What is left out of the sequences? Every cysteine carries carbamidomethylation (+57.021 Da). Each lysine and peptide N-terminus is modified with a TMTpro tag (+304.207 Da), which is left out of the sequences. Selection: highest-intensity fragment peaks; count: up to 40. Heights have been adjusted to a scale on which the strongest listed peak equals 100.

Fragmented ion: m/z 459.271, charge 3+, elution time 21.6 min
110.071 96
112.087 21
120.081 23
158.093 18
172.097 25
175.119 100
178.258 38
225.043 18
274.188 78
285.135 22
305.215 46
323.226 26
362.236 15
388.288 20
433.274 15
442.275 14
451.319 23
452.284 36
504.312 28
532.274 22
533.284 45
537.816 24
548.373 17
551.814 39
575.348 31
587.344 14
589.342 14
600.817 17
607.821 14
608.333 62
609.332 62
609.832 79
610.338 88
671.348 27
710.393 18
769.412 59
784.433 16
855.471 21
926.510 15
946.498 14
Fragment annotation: y1 +R = 175.119 | y2 +V = 274.188 | y4 +EE = 532.274 | b1 +G = 362.236 | b2 +A = 433.274 | b3 +A = 504.312 | b4 +A = 575.348 | b8^2 = 551.814 | y1-NH3 = 158.093 | y5-NH3 = 671.348 | y6-NH3 = 784.433 | y7-NH3 = 855.471 | y8-NH3 = 926.510 | immonium R-NH3 = 112.087 | intact tag = 305.215
Best hit: GAAAIREEVR
Posterior probability: 99%
Mods: only the fixed ones | Monoisotopic mass: 1374.7904 Da | Matched intensity: 36% | Cleavages seen: 7 of 9 | Protein match: E3 ubiquitin-protein ligase UBR4 (Ubr4, A2AN08) | Location: 3914-3923 | Precursor neutral mass: 1374.791 Da

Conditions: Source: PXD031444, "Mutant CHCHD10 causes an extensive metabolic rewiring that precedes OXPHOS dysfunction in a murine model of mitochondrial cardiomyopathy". Origin (species): Mus musculus. The study asks how mutant CHCHD10 drives metabolic rewiring and the mitochondrial integrated stress response in the heart before bioenergetic failure. Heart tissue from CHCHD10 knock-in mutant mice and wild-type controls was profiled by proteomics. Sample details: material: heart. Proteins were proteolysed with trypsin. MS instrument: Orbitrap Fusion Lumos | fragmentation: HCD.